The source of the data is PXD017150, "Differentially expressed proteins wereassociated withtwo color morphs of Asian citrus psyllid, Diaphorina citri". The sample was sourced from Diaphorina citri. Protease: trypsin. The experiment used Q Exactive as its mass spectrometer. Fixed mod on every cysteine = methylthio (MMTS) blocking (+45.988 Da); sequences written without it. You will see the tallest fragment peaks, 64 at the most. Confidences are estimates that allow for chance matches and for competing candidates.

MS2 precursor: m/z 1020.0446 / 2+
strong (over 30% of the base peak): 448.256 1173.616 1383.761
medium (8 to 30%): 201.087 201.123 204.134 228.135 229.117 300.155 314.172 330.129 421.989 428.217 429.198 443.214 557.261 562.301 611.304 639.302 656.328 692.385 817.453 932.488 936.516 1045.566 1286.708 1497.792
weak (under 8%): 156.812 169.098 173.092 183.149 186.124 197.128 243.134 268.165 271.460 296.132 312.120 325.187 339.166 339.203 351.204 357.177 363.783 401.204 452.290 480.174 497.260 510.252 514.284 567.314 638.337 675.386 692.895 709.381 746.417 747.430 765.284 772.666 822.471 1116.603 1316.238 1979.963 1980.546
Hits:
1. VEAELNPLGAIDAALNPFGK: 99%
Modifications: none
Elemental formula: C92H147N23O29
Theoretical neutral mass: 2038.0735 Da
Precursor mass error: +0.6 ppm
Matched intensity: 78%
Backbone bonds with an ion: 17 of 19
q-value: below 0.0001
Neutral mass: 2038.075 Da
Order not fixed by the main ion series: V1-E2, G19-K20
Fragment annotation: 1383.761 y14+ | 448.256 y4+ | 1173.616 y12+ | 1497.792 y15+ | 229.117 b2+ | 429.198 b4+ | 562.301 y5+ | 932.488 y9+ | 201.087 internal-EA | 1045.566 y10+ | 330.129 internal-EAE | 300.155 b3+ | 201.123 a2+ | 228.135 internal-LN | 692.385 y14++ | 443.214 internal-EAEL | 314.172 internal-AEL | 204.134 y2+ | 1286.708 y13+ | 656.328 b6+ | 817.453 y8+ | 639.302 b6-NH3+ | 1116.603 y11+ | 746.417 y7+ | 567.314 internal-PLGAID | 514.284 y10-H2O++ | 675.386 y6+ | 243.134 internal-EL | 339.203 internal-PLGA | 357.177 internal-ELN | 312.120 internal-EAE-H2O | 351.204 y3+ | 325.187 internal-LNP | 339.166 internal-ELN-H2O | 268.165 internal-PLG | 173.092 internal-EA-CO | 401.204 a4+ | 186.124 y2-H2O+